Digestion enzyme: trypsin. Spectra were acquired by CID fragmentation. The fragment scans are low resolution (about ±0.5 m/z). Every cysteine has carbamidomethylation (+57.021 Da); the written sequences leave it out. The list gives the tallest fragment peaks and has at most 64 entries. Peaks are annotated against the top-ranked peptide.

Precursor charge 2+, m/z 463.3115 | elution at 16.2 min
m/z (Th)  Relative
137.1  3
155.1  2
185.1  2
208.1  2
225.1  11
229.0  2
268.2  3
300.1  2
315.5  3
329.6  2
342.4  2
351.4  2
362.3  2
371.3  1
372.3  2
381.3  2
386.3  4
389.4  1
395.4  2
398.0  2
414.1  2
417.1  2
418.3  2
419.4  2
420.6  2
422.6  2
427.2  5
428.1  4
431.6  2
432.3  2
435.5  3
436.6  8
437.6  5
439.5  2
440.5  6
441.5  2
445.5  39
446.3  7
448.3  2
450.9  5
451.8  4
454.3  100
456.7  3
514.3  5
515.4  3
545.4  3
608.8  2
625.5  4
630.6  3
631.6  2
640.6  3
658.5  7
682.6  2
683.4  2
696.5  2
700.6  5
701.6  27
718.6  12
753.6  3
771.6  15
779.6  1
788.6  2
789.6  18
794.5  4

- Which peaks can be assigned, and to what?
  {"268.2": "y2", "381.3": "y3", "718.6": "y6", "789.6": "y7", "395.4": "y7(2+)", "432.3": "b4", "545.4": "b5", "658.5": "b6", "771.6": "b7", "700.6": "y6-H2O", "701.6": "y6-NH3", "640.6": "b6-H2O", "753.6": "b7-H2O", "454.3": "precursor-H2O(2+)"}

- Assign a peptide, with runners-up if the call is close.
  K(+8)ASHILIK(+8)
Assignment confidence: 99%

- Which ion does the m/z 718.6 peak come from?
  The annotation at m/z 718.6 is y6, which stands for the last 6 residues (SHILIK), charge 1+.